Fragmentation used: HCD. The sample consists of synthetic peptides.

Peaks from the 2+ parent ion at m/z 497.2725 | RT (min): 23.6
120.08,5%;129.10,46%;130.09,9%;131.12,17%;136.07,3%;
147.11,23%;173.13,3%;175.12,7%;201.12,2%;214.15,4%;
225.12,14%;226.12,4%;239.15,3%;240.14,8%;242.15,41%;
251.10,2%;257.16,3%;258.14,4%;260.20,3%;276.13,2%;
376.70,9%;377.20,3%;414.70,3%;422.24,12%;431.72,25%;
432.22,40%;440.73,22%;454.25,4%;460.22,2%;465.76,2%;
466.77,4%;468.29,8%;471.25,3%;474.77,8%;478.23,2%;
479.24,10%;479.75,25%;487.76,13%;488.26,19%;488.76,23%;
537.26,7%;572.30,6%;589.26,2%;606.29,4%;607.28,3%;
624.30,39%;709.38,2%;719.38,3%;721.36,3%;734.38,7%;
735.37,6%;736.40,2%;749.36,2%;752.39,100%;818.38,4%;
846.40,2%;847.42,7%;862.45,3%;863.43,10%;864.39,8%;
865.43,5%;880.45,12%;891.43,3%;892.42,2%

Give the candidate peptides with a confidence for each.
  IQKSDFQK (very high, 99%)

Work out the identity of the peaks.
[(120.08, "imm F"), (129.10, "y1-H2O"), (130.09, "y1-NH3"), (147.11, "y1"), (214.15, "a2"), (225.12, "b2-NH3"), (242.15, "b2"), (257.16, "y2-H2O"), (258.14, "y2-NH3"), (276.13, "internal FQ"), (376.70, "y6²⁺"), (422.24, "y3"), (431.72, "y7-H2O²⁺"), (432.22, "y7-NH3²⁺"), (440.73, "y7²⁺"), (478.23, "internal KSDF"), (488.26, "precursor-H2O²⁺"), (488.76, "precursor-NH3²⁺"), (537.26, "y4"), (572.30, "b5"), (606.29, "y5-H2O"), (624.30, "y5"), (719.38, "b6"), (734.38, "y6-H2O"), (735.37, "y6-NH3"), (752.39, "y6"), (862.45, "y7-H2O"), (863.43, "y7-NH3"), (880.45, "y7")]